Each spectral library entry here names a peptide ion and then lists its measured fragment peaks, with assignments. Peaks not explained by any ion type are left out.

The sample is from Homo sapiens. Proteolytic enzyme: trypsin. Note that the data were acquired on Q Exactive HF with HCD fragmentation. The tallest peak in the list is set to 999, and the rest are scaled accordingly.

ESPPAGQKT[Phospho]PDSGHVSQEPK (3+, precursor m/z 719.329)
647.303 ... 999 <y18+++>
244.166 ... 377 <y2+>
713.325 ... 272 <parent-H2O+++>
129.103 ... 262 <y1-H2O+>
590.784 ... 162 <y11++>
921.923 ... 161 <y17++>
872.937 ... 139 <y17-H3PO4++>
632.303 ... 118 <y12-H3PO4++>
579.326 ... 97 <internal-PPAGQK>
970.449 ... 85 <y18++>
588.301 ... 74 <y5+>
614.952 ... 73 <y17+++>
226.156 ... 72 <y2-H2O+>
484.745 ... 71 <y9++>
217.083 ... 69 <b2+>
296.125 ... 67 <b3-H2O+>
686.675 ... 65 <parent-H3PO4+++>
837.881 ... 64 <y15++>
199.072 ... 63 <b2-H2O+>
947.904 ... 53 <b18-H2O++>
189.087 ... 49 <a2+>
1180.560 ... 44 <y11+>
687.368 ... 43 <y6+>
968.482 ... 38 <y9+>
482.274 ... 37 <internal-PAGQK>
1263.595 ... 35 <y12-H3PO4+>
393.177 ... 33 <b4-H2O+>
412.718 ... 28 <y7++>
266.150 ... 27 <internal-PPA>
147.113 ... 27 <y1+>
Assignment confidence: 99%

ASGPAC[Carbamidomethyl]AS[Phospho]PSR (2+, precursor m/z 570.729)
463.184 ... 999 <y8++>
491.695 ... 982 <y9++>
442.706 ... 518 <y9-H3PO4++>
414.196 ... 495 <y8-H3PO4++>
499.263 ... 430 <y5-H3PO4+>
359.204 ... 427 <y3+>
659.293 ... 338 <y6-H3PO4+>
522.243 ... 319 <parent-H3PO4++ iso1>
597.240 ... 300 <y5+>
757.271 ... 279 <y6+>
535.211 ... 276 <y10++>
828.309 ... 268 <y7+>
521.743 ... 251 <parent-H3PO4++>
526.204 ... 244 <y4+>
155.082 ... 205 <internal-GP>
982.383 ... 202 <y9+>
226.119 ... 193 <internal-GPA>
131.082 ... 163 <a2+>
925.362 ... 158 <y8+>
884.406 ... 157 <y9-H3PO4+>
730.332 ... 156 <y7-H3PO4+>
740.245 ... 148 <y6-NH3+>
198.088 ... 147 <b3-H2O+>
159.077 ... 136 <b2+>
175.119 ... 134 <y1+>
127.087 ... 128 <internal-GP-CO>
169.098 ... 126 <internal-PA>
486.222 ... 125 <y10-H3PO4++>
561.724 ... 113 <parent-H2O++>
428.226 ... 112 <y4-H3PO4+>
827.382 ... 88 <y8-H3PO4+>
Assignment confidence: 98%